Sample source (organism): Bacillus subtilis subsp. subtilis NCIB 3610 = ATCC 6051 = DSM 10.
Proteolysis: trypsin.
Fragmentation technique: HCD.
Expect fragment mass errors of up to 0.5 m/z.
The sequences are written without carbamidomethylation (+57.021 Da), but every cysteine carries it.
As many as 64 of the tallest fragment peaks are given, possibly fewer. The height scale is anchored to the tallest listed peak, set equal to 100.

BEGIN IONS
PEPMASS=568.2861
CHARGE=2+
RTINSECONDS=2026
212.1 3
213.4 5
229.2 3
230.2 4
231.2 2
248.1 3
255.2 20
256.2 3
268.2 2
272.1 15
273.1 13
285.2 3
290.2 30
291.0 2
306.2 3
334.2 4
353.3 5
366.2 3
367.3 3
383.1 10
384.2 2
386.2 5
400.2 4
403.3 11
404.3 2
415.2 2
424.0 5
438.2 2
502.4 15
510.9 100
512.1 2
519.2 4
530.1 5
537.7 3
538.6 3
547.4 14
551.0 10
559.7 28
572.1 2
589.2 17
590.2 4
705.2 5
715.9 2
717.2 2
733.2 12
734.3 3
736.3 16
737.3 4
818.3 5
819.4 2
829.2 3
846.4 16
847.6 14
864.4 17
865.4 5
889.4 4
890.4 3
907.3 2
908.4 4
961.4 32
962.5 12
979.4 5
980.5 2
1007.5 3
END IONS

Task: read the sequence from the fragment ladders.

Precursor record: m/z 568.2861 | charge 2+ | neutral mass 1134.558 Da.

y series, C-terminal end first, starting from the mass of water plus a proton (19.018):
y2 290.2: +271.2 = a gap consistent with D + R
y3 403.3: +113.1 = L/I
y4 589.2: +185.9 = W
y5 736.3: +147.1 = F
y6 864.4: +128.1 = K/Q
Taking the last y ion from MH+ leaves 271.2 = a gap consistent with D + R

b series (read from the N-terminus; start 1.007, a proton):
b2 272.1: +271.1 = a gap consistent with D + R
b3 400.2: +128.1 = K/Q
b5 733.2: +333.0 = a gap consistent with F + W, or M(+15.99) + W
b6 846.4: +113.2 = L/I
b7 961.4: +115.0 = D
Step from the final b ion to the whole peptide (MH+ - H2O): 156.2 = R

These steps get as far as [gap 271.1](K/Q)FWLDR, leaving the gaps open. Mass does not tell L from I, so L stands for either.

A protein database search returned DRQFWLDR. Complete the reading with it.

DR weighs 271.128, for the gap of 271.1.
Whole peptide: calculated 1134.557 Da, measured 1134.558.

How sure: 0.99
Identified fragments:
510.9,y7²⁺
961.4,b7
290.2,y2
255.2,b2-NH3
864.4,y6
589.2,y4
846.4,b6
736.3,y5
272.1,b2
962.5,b7 M+1
733.2,b5
403.3,y3
383.1,b3-NH3
705.2,a5
818.3,a6
865.4,y6 M+1
530.1,b4-NH3
386.2,y3-NH3
737.3,y5 M+1
519.2,a4
400.2,b3
590.2,y4 M+1
734.3,b5 M+1
384.2,b3-NH3 M+1
404.3,y3 M+1